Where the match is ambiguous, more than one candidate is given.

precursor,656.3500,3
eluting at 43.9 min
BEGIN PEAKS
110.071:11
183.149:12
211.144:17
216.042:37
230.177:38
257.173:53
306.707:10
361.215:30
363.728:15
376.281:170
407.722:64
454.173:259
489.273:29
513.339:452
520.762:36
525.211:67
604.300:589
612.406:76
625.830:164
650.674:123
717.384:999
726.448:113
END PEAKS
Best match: (tmt)-MQDIPIY(ph)ANVHK(tmt), 0.99
Formula: C80[13C]8H142N19[15N]2O25PS; Calculated monoisotopic mass: 1966.0153 Da; Protein: Arf-GAP with Rho-GAP domain, ANK repeat and PH domain-containing protein 2 (ARAP2, Q8WZ64); Residues: 71-82; Neutral mass: 1966.028 Da; Stretches of unproven order: P5-I6, Y7-A8
Explained peaks:
376.281,y1
513.339,y2
257.173,y2++
612.406,y3
306.707,y3++
726.448,y4
363.728,y4++
520.762,y6++
625.830,y8++
361.215,b1
489.273,b2
604.300,b3
717.384,b4
650.674,parent-NH3+++
183.149,internal IP-CO
211.144,internal IP
454.173,internal PIY(ph)
525.211,internal PIY(ph)A
110.071,imm H
216.042,imm Y(ph)

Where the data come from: Source species: Homo sapiens. The sample: material: KRAS G12C lung cancer cell lines; genotype: KRAS G12C; extract: phosphotyrosine peptide enrichment (anti-pY-1000 and IMAC). Enzyme: trypsin. The spectra were recorded on Q Exactive.